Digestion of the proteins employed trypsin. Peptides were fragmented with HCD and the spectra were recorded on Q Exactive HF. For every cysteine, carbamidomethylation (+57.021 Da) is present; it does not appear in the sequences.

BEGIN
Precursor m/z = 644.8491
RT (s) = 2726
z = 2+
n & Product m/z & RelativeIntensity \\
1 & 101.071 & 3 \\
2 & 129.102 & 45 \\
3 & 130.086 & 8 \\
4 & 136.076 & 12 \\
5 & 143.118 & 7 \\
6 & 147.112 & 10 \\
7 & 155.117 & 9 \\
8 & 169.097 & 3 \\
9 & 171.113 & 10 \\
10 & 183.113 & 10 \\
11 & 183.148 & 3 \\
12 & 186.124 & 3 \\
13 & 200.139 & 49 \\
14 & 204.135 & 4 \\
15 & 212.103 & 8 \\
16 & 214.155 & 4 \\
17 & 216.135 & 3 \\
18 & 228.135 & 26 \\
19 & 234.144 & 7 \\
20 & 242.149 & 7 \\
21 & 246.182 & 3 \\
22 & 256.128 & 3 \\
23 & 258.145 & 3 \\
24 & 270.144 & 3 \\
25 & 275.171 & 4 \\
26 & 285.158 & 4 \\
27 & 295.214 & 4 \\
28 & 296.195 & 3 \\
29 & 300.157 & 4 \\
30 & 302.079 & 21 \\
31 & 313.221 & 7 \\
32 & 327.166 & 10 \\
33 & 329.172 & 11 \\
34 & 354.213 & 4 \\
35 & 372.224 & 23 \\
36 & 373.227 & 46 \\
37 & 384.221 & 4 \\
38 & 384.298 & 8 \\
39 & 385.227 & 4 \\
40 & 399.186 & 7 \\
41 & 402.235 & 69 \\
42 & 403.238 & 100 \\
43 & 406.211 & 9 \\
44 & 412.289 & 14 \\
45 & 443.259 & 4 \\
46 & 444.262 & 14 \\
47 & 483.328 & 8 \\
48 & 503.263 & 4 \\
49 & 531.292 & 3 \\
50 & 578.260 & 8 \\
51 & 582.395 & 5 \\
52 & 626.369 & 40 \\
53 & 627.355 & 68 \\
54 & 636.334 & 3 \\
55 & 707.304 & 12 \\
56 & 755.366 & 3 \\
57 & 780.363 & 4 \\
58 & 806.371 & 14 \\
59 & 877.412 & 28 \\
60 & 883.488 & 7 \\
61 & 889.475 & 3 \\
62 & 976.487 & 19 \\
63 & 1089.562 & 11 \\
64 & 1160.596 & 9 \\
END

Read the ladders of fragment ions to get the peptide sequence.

The precursor appears at m/z 644.8491 with charge 2+; its neutral mass is 1287.684 Da.

Here is the y series, read from the C-terminus and starting from water plus a proton (19.018):
y1 147.112: +128.094 = K
y2 275.171: +128.059 = Q
y3 406.211: +131.040 = M
y5 578.260: +172.049 = a gap consistent with D + G
y6 707.304: +129.044 = E
y7 806.371: +99.067 = V
y8 877.412: +71.041 = A
y10 1089.562: +212.150 = a gap consistent with L/I + V
y11 1160.596: +71.034 = A
From the final y ion to the whole peptide (MH+): 128.09 = K

The b ions, taken from the N-terminus, build up from a proton (1.007):
b2 200.139: +199.132 = a gap consistent with A + K
b3 313.221: +113.082 = L/I
b4 412.289: +99.068 = V
b5 483.328: +71.039 = A
b6 582.395: +99.067 = V
b(n) 883.488: +301.093 = a gap consistent with D + W
Step from the final b ion to the whole peptide (MH+ - H2O): 387.19 = an unassigned stretch

Combined: KALVAVE<gap 172.049>MQK. These steps give only the mass of each gap. Each L may be isoleucine.

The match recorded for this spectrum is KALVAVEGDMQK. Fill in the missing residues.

172.049 Da is GD, whose residues add up to 172.048.
The peptide's calculated mass is 1287.686 Da.

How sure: 0.99
Interpreted peaks:
101.071	imm. Q
129.102	y1-18
130.086	y1-17
147.112	y1
183.113	b2-17
200.139	b2
258.145	y2-17
275.171	y2
295.214	b3-18
296.195	b3-17
300.157	int(AVE)
313.221	b3
384.298	a4
406.211	y3
412.289	b4
483.328	b5
578.260	y5
582.395	b6
636.334	p-17^2
707.304	y6
806.371	y7
877.412	y8
883.488	b9
1089.562	y10
1160.596	y11